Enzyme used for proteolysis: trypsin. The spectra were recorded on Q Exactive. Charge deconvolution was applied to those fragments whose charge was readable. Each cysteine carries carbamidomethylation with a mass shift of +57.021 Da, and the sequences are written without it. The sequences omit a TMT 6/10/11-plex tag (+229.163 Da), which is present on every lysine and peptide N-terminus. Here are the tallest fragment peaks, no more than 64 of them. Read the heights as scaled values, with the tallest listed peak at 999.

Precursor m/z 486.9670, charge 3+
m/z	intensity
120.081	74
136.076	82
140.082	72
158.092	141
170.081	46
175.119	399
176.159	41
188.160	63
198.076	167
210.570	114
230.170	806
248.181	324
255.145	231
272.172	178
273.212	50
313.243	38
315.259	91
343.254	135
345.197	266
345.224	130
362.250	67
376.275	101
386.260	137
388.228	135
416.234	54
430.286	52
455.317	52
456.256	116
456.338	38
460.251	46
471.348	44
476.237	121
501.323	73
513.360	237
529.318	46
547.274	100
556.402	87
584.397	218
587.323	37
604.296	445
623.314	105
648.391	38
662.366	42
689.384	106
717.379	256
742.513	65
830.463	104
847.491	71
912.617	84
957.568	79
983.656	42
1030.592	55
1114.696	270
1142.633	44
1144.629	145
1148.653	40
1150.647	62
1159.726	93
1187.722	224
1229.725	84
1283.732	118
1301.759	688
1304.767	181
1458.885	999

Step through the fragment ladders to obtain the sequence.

The precursor sits at m/z 486.9670 with charge 3+, so the neutral mass is 1457.879 Da.

We read the y series from the C-terminus, starting from water plus a proton (19.018):
y1 175.119: +156.101 = R
y2 272.172: +97.053 = P
y4 742.513: +470.341 = a gap that could be K(+229.16) + L/I
y6 912.617: +170.104 = a gap that could be A + V, or G + L/I
y7 983.656: +71.039 = A
y8 1114.696: +131.040 = M
The last y ion falls 344.19 short of MH+, which corresponds to D with the terminal +229.16

b series, N-terminal end first, starting from the mass of a proton (1.007):
b1 345.197: +344.190 = D with the terminal +229.16
b2 476.237: +131.040 = M
b3 547.274: +71.037 = A
b4 604.296: +57.022 = G
b5 717.379: +113.083 = L/I
b6 830.463: +113.084 = L/I
b7 1187.722: +357.259 = K(+229.16)
The gap from the last b ion to the whole peptide (MH+, less water) is 253.15, which corresponds to a gap that could be P + R

So the match is DMAGLLKPR, and its mass works out to 1457.879 Da. Telling L from I takes more than these masses.

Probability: 99%
Interpreted peaks:
175.119,y1
272.172,y2
742.513,y4
912.617,y6
983.656,y7
1114.696,y8
345.197,b1
476.237,b2
547.274,b3
604.296,b4
717.379,b5
830.463,b6
1187.722,b7
158.092,y1-NH3
255.145,y2-NH3
689.384,a5
1159.726,a7
1458.885,parent
230.170,intact tag